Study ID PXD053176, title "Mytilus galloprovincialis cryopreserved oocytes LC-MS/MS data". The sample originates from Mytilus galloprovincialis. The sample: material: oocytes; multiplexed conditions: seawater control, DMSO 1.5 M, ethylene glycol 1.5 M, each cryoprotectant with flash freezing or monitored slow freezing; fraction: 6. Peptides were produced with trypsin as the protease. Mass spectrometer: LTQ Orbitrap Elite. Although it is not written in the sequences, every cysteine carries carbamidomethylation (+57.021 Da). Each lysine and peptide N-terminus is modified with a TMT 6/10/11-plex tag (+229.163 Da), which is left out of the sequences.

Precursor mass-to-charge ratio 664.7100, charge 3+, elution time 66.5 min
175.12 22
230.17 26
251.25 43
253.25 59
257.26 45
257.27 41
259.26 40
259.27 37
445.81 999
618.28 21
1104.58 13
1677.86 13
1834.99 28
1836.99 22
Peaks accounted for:
ion	m/z
y_1 +R	175.12
y_6	618.28
y_8 +KE	1104.58
whole tag	230.17
Call: KWDKEPSSGDR
Estimated confidence: 0.90
Not ruled out: none found
Formula: C79[13C]12H145N20[15N]3O26
Theoretical neutral mass: 1991.1045 Da
Precursor error: +1.9 ppm
Matched intensity: 6%
Backbone bonds with an ion: 3 of 10
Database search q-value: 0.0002
Source protein: Elongation factor 2 (MGAL_10B026869, A0A8B6EYD8)
Protein positions: 261-271
Protein's organism: Mytilus galloprovincialis
Observed mass: 1991.108 Da
Residues the ladder does not order: K1-D3, K4-E5, P6-D10